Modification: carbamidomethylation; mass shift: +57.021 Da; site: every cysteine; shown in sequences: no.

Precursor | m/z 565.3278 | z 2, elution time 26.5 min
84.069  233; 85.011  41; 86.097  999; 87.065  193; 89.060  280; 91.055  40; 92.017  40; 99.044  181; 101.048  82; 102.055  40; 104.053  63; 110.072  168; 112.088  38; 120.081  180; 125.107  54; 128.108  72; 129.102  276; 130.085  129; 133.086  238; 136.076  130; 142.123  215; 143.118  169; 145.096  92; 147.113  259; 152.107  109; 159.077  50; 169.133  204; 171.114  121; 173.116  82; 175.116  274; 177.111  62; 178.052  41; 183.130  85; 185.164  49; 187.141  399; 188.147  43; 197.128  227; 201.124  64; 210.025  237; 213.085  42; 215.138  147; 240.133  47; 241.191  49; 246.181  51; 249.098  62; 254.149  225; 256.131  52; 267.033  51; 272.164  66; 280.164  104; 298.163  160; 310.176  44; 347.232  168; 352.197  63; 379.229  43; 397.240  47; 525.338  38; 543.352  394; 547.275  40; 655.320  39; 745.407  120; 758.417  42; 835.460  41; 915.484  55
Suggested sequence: LTGISDPVTVK [0.99]
Molecular formula: C50H88N12O17
Error: +1.8 ppm
Matched intensity: 42%
Bonds covered: 7 of 10
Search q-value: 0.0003
Organism: Mus musculus
Residues whose order the peaks leave open: L1-T2, S5-D6, P7-V8
Fragment annotation:
* 147.11 = y1
* 246.18 = y2
* 347.23 = y3
* 543.35 = y5
* 745.41 = y7
* 215.14 = b2
* 272.16 = b3
* 129.10 = y1-H2O
* 130.09 = y1-NH3
* 525.34 = y5-H2O
* 197.13 = b2-H2O
* 254.15 = b3-H2O
* 187.14 = a2
* 86.10 = immonium L/I
* 188.15 = a2 isotope

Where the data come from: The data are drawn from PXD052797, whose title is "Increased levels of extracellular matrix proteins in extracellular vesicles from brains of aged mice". Sample organism: Mus musculus. Conditions of this sample: strain: C57BL/6J; material: brain extracellular vesicles. Digestion: trypsin. The spectra were recorded on Q Exactive HF.